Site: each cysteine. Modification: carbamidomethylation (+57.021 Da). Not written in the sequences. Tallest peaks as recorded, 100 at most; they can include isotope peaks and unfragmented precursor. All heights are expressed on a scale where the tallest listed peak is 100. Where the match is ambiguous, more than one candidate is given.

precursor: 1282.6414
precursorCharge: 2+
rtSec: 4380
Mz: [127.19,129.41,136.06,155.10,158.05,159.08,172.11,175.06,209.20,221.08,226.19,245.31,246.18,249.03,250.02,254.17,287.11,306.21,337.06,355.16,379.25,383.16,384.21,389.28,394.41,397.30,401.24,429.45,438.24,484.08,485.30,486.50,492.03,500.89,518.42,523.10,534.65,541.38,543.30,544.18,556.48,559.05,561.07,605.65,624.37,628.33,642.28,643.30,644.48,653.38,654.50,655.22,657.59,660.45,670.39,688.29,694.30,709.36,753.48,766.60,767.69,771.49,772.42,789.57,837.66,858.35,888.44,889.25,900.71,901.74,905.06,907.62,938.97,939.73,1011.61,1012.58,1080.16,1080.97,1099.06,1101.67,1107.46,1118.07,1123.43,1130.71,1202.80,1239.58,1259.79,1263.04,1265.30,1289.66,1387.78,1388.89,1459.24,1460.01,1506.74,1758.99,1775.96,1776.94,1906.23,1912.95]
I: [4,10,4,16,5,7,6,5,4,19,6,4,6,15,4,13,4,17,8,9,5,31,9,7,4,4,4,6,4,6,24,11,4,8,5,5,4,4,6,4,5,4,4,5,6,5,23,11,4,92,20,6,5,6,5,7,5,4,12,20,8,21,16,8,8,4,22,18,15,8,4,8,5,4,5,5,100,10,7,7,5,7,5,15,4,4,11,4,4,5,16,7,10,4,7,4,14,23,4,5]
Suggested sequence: TFGTPGVEPGYAGAGTYTALPAPAAAR
P(correct): 99%
PTMs: none
Elemental formula: C116H174N30O36
Calculated mass: 2563.2707 Da
Matched intensity: 41%
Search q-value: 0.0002
Protein: LapA family protein (KEC54_00695, A0AAX3WHT6)
Measured neutral mass: 2563.268 Da
Order not fixed by the main ion series: T1-F2, T4-V7, P9-A12, G13-A14, Y17-T18, P23-A25
Fragment assignments: 136.06: imm. Y, 158.05: y1-NH3, 175.06: y1, 221.08: a2, 246.18: y2, 249.03: b2, 306.21: b3, 379.25: a4, 389.28: b4-H2O, 485.30: y5, 543.30: b6-H2O, 556.48: y6, 642.28: b7-H2O, 643.30: b7-H2O 13C, 653.38: y7, 654.50: y7 13C, 660.45: b7, 766.60: y8, 767.69: y8 13C, 771.49: b8-H2O, 789.57: b8, 837.66: y9, 888.44: y19^2, 1101.67: y11, 1202.80: y12, 1259.79: y13, 1387.78: y15, 1388.89: y15 13C, 1758.99: y19-NH3, 1775.96: y19

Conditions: Origin (species): Methylorubrum extorquens PA1. Cells lysed in 8 M urea by sonication, reduced with TCEP, alkylated with iodoacetamide, trypsin-digested, C18-desalted; nanoLC on a 50 cm EASY-Spray C18 column, Orbitrap Fusion DDA top-speed with HCD and ion-trap MS2. Recorded for this sample: strain: PA1; material: bacterial cells. The peptides come from proteins digested with trypsin. Acquisition details: instrument Orbitrap Fusion, fragmentation HCD. The fragment scans are low resolution (about ±0.5 m/z).